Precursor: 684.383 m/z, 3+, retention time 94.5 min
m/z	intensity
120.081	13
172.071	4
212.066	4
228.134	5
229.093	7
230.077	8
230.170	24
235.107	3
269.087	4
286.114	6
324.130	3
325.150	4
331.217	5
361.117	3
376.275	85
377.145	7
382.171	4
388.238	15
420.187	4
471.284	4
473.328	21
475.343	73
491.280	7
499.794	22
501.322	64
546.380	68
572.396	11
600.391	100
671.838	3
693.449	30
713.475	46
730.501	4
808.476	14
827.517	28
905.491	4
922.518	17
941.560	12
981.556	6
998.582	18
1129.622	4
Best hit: [+229.1629]-TGIVLNNGMNDFAVK[+229.1629]
Confidence: confident
Modifications: a TMT 6/10/11-plex tag on the N-terminus and a TMT 6/10/11-plex tag on K15 | Bonds covered: 14 of 14 | Observed mass: 2050.127 Da | Residues the ladder does not order: none
Annotated peaks:
600.391 → b4+
376.275 → y1+
475.343 → y2+
546.380 → y3+
501.322 → b3+
713.475 → b5+
693.449 → y4+
827.517 → b6+
230.170 → tag ion
473.328 → a3+
998.582 → b8+
922.518 → y6+
388.238 → b2+
808.476 → y5+
120.081 → imm(F)
941.560 → b7+
572.396 → a4+
230.077 → internal ND
229.093 → internal NN
377.145 → internal NDF
286.114 → internal NNG
981.556 → b8-NH3+
331.217 → b1+
228.134 → internal LN
172.071 → internal NG
905.491 → y6-NH3+
1129.622 → b9+
361.117 → internal MND

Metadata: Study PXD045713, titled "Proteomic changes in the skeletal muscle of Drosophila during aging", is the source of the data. organism=Drosophila melanogaster. Sample details: run type: fraction series; strain: w1118; material: thorax (skeletal muscle), male; mixed conditions: age 1 week and 8 weeks; fraction: 2. The sample was digested using trypsin. The instrument was Orbitrap Fusion, and the fragmentation method was HCD.